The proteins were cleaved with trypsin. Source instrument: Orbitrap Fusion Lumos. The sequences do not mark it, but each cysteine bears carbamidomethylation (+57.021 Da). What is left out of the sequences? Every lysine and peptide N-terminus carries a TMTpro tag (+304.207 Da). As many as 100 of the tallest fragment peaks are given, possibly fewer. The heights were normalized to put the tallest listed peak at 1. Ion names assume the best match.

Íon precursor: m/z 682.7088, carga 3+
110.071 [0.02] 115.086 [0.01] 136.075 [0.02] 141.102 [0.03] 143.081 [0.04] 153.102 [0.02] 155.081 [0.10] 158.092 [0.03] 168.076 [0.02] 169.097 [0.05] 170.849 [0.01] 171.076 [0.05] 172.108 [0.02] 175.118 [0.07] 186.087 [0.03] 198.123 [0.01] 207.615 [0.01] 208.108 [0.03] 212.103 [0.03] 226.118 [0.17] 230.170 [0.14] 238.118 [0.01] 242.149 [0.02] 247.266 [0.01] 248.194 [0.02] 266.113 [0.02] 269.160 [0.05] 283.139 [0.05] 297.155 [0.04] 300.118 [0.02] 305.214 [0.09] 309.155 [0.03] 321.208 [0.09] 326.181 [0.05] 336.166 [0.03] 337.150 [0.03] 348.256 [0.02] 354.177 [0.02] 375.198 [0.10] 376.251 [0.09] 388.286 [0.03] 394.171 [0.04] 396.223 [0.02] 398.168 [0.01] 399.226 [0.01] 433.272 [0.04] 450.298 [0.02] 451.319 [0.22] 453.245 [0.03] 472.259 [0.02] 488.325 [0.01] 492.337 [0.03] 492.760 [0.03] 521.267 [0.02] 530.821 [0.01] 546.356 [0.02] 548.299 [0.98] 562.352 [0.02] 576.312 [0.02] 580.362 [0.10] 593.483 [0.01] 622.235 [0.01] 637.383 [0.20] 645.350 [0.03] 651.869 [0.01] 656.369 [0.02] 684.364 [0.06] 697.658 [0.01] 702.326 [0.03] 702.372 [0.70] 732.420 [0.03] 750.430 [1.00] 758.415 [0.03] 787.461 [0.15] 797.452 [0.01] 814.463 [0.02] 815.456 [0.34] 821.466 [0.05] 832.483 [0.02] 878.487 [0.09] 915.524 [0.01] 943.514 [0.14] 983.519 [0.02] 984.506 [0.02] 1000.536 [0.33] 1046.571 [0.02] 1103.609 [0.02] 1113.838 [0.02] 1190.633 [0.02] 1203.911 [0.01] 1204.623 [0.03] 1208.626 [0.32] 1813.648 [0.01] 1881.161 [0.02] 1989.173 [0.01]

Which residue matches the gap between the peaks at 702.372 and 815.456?
The spacing comes out at 113.084. That corresponds to leucine or isoleucine (L/I), residue mass 113.084.

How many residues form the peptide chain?
Length: 16 residues.

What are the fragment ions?
451.32,y1
580.36,y2
637.38,y3
750.43,y4
821.47,y5
878.49,y6
1046.57,y8
376.25,b1
433.27,b2
548.30,b3
645.35,b4
702.37,b5
815.46,b6
943.51,b7
1000.54,b8
562.35,y2-H2O
732.42,y4-H2O
684.36,b5-H2O
797.45,b6-H2O
1208.63,b11-NH3
348.26,a1
787.46,a6
915.52,a7
141.10,int. PA-CO
143.08,int. P(+15.99)G-CO
155.08,int. PG
158.09,int. QG-CO
169.10,int. PA
171.08,int. P(+15.99)G
186.09,int. QG
226.12,int. GPA
242.15,int. LQ
283.14,int. QGP
297.16,int. PAGA
300.12,int. P(+15.99)GE
354.18,int. QGPA
396.22,int. PGLQ
453.25,int. PGLQG
305.21,intact tag

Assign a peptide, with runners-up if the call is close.
AGDPGLQGPAGAP(+15.99)GEK
Match probability: 90%
Other contenders: none in contention